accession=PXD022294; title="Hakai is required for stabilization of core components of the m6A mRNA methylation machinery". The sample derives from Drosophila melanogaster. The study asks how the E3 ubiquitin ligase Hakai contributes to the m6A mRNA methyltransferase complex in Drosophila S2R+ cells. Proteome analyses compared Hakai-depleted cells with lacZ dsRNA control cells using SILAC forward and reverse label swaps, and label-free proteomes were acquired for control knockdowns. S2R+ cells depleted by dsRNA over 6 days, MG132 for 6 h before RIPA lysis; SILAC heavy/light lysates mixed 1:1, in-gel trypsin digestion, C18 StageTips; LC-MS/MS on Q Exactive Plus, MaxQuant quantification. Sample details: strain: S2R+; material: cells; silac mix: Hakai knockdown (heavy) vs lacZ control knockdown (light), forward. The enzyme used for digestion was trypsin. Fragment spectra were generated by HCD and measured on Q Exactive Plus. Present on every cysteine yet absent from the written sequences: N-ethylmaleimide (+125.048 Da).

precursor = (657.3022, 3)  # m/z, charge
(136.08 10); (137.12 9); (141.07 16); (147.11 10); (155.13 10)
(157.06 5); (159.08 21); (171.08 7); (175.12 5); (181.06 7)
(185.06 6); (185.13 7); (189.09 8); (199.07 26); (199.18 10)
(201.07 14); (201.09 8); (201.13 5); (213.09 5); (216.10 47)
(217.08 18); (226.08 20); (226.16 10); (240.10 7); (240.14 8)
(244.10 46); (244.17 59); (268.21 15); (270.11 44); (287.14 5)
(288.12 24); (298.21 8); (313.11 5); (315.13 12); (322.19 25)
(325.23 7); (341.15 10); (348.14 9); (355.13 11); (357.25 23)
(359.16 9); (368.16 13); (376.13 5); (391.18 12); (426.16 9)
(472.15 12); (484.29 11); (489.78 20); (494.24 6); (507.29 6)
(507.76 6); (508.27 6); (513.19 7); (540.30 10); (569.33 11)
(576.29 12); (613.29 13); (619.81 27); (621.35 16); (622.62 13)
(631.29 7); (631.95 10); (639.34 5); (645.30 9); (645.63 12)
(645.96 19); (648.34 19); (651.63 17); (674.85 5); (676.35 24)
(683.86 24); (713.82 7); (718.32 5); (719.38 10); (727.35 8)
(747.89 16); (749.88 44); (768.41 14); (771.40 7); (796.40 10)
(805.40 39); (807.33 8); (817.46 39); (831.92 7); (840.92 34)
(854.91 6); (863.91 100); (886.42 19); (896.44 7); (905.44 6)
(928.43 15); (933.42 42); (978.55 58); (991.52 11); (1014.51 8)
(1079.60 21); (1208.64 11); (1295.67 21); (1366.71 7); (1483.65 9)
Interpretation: NECFLSHKDDSPDLPK (confidence 90%)
Modified residues: only the fixed ones
Elemental formula: C85H128N22O30S
Mass error: -2.0 ppm
Matched intensity: 34%
Bond coverage: 12 of 15
Protein: Albumin (ALB, P02769)
Position in protein: 123-138
Species: Bos taurus
Observed mass: 1968.885 Da
Residues whose order the peaks leave open: D9-S11, P12-D13
Annotated peaks:
| m/z | ion |
|---|---|
| 147.11 | y1 |
| 216.10 | a2 |
| 226.08 | b2-H2O |
| 226.16 | y2-H2O |
| 244.10 | b2 |
| 244.17 | y2 |
| 357.25 | y3 |
| 359.16 | int KDD |
| 472.15 | b3 |
| 507.76 | y9^2+ |
| 569.33 | y5 |
| 576.29 | y10^2+ |
| 619.81 | y11^2+ |
| 639.34 | y6-NH3 |
| 651.63 | parent-NH3^3+ |
| 676.35 | y12^2+ |
| 749.88 | y13^2+ |
| 807.33 | b13^2+ |
| 854.91 | y14-H2O^2+ |
| 863.91 | y14^2+ |
| 886.42 | y8 |
| 928.43 | y15^2+ |
| 1014.51 | y9 |